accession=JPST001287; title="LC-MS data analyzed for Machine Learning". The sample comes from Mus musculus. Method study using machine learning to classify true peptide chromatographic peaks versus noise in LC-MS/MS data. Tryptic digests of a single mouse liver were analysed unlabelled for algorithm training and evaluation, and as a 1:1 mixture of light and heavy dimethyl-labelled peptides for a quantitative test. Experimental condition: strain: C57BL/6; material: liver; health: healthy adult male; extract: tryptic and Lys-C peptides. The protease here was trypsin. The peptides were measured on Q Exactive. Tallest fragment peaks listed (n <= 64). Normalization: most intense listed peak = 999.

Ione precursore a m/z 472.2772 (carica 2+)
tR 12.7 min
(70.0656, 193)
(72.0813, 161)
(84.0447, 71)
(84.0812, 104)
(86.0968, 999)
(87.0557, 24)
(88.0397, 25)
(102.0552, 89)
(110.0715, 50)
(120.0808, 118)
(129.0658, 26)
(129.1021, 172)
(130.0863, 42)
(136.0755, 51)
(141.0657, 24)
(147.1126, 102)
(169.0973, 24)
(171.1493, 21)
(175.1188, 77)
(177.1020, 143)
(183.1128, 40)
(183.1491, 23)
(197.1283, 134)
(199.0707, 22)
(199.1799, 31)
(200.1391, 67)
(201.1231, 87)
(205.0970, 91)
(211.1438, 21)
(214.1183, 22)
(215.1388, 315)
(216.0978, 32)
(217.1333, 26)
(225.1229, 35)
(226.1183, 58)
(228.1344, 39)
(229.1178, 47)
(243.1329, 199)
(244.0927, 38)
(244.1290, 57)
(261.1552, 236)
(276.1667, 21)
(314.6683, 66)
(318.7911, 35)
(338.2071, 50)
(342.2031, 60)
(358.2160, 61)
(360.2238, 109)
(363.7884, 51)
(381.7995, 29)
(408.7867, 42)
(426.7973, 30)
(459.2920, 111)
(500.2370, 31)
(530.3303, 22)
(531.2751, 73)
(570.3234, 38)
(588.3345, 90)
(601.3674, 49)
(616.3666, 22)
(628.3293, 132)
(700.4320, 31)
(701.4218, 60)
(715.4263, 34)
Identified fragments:
147.1126,y1 +K
261.1552,y2 +N
360.2238,y3 +V
459.2920,y4 +V
588.3345,y5 +E
701.4218,y6 +L
243.1329,b2 +EL
129.1021,y1-H2O
130.0863,y1-NH3
244.1290,y2-NH3
570.3234,y5-H2O
225.1229,b2-H2O
338.2071,b3-H2O
102.0552,a1
215.1388,a2
201.1231,internal-EV-CO
214.1183,internal-VN
229.1178,internal-EV
342.2031,internal-LEV
72.0813,immonium V
84.0447,immonium E-H2O
84.0812,immonium K-NH3
86.0968,immonium L/I
87.0557,immonium N
Sequences that fit: {"ELLEVVNK": 0.99}
Elemental formula: C42H74N10O14
Calculated monoisotopic mass: 942.5386 Da
Bond coverage: 6 of 7
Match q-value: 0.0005
Protein: S-adenosylmethionine synthase isoform type-1 (Mat1a, Q91X83)
Protein positions: 345-352